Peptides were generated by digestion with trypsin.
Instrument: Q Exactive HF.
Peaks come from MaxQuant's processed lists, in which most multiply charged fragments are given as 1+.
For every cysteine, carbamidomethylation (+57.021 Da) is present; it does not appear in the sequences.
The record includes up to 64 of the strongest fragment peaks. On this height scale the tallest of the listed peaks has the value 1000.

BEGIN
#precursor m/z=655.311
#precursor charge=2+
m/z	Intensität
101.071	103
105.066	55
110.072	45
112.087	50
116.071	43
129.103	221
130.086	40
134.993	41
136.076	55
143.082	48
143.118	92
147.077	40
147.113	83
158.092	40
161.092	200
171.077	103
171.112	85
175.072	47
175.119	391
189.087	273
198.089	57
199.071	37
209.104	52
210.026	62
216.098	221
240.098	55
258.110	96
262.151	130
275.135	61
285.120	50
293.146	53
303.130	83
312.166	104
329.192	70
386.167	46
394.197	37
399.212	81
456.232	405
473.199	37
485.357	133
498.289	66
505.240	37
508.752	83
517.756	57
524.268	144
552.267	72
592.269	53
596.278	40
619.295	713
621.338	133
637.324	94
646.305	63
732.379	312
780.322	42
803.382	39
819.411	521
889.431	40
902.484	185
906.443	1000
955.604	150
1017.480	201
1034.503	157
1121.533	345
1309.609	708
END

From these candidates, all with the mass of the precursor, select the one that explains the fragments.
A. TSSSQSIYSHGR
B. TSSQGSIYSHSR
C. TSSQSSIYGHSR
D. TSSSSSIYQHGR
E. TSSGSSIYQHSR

Best fit: C
The b and y ions that match come to 9 for A, 8 for B, 12 for C, 5 for D and 7 for E.

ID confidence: 0.99
Labelled peaks: y1 175.119; y2 262.151; y3 399.212; y4 456.232; y5 619.295; y6 732.379; y7 819.411; y8 906.443; y9 1034.503; y9²⁺ 517.756; y10 1121.533; b2 189.087; y1-NH3 158.092; y9-NH3 1017.480; y9-H2O²⁺ 508.752; y10-H2O²⁺ 552.267; y11-NH3²⁺ 596.278; b2-H2O 171.077; b3-H2O 258.110; b4-H2O 386.167; b5-H2O 473.199; a2 161.092; parent-H2O²⁺ 646.305; parent 1309.609; int SS-CO 147.077; int SS 175.072; int SQ-H2O 198.089; int SQ 216.098; int SSQ-H2O 285.120; int SSQ 303.130; immonium Q 101.071; immonium H 110.072; immonium R-NH3 112.087; immonium Y 136.076